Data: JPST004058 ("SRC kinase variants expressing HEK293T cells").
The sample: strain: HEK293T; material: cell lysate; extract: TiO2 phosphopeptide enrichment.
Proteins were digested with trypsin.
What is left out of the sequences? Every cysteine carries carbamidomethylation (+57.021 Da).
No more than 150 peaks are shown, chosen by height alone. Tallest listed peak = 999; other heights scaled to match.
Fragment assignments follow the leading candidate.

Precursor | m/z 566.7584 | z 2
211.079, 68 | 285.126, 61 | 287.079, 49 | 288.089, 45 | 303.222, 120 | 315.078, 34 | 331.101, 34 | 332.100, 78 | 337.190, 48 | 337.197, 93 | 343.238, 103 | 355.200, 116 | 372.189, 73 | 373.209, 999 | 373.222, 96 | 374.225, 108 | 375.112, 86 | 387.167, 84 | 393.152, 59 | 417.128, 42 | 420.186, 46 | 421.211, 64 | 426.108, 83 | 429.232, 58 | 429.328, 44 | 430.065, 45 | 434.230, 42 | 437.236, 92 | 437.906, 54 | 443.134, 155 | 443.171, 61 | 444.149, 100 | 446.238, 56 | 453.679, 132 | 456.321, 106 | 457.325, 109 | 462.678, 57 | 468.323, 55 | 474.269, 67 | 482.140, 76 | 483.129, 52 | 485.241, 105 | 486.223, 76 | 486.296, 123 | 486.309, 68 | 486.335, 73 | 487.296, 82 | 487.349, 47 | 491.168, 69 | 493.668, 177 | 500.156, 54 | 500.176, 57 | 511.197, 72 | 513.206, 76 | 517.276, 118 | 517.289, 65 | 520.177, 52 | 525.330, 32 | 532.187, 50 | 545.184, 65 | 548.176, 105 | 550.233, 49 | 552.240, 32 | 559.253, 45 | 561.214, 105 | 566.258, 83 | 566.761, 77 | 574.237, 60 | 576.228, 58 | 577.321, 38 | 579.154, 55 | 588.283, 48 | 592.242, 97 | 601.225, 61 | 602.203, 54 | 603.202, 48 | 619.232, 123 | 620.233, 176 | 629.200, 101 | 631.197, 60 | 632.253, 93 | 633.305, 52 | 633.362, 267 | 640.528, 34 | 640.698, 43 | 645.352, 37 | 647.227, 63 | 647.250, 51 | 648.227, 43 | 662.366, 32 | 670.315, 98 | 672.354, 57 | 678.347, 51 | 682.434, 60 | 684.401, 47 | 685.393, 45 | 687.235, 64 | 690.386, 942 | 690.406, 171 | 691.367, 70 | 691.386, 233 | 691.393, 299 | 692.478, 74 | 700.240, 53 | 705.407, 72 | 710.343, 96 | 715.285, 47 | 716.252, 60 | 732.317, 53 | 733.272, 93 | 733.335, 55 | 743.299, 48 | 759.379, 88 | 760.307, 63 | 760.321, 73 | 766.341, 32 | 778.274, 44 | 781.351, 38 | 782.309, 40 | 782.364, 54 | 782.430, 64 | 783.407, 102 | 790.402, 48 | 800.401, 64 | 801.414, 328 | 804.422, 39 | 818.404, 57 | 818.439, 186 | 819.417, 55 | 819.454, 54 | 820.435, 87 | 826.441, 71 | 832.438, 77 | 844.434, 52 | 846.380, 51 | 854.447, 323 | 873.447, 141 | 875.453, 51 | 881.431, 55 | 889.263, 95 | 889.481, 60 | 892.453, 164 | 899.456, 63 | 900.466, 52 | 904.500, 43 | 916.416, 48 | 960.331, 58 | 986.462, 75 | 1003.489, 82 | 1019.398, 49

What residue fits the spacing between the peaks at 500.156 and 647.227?
Gap: 147.071 | Match: phenylalanine (F) | Residue mass: 147.068

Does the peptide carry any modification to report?
Yes, namely phosphorylation on Y1.

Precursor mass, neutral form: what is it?
1131.502 Da, the result of (m/z minus 1.00728) times 2.

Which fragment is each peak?
y3 +PEK (373.209); y4 +L (486.296); y5 +F (633.362); y6 +G (690.386); y7 +Q (818.439); y8 +A (889.481); b2 +Y[+79.9663]A (315.078); b3 +Q (443.134); b4 +G (500.156); b5 +F (647.227); b6 +L (760.307); y3-H2O (355.200); y7-NH3 (801.414); b3-NH3 (426.108); b4-H2O (482.140); b4-NH3 (483.129); a2 (287.079); a5 (619.232); a6 (732.317); precursor++ (566.761); internal-QGFL (446.238); y4 isotope (487.296); b5 isotope (648.227); y6 isotope (691.386)

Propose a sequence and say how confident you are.
Y[+79.9663]AQGFLPEK (0.99)

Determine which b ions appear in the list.
b2, b3, b4, b5 and b6.

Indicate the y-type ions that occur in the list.
y3, y4, y5, y6, y7 and y8.

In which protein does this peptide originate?
Polyhomeotic-like protein 2 (PHC2, Q8IXK0), residues 601 to 609.

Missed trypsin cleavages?
No.